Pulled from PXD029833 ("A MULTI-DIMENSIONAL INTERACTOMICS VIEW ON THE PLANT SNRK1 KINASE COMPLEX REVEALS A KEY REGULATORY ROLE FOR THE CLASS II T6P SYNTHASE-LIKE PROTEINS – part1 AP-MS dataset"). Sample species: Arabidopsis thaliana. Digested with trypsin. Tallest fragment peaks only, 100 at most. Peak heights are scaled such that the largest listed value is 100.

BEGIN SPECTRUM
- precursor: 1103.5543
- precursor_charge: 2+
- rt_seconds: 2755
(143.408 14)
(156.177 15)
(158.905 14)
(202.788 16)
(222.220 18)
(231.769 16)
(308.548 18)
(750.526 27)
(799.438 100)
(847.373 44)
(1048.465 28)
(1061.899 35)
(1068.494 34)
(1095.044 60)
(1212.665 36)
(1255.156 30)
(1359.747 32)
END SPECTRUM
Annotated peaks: [(799.44, "y7"), (1212.67, "y11"), (1359.75, "y12 +F"), (847.37, "b7"), (1095.04, "p-NH3++")]
Leading candidate: FGDQYVHFNVSIPANITQR, 60%
Precursor neutral mass: 2205.094 Da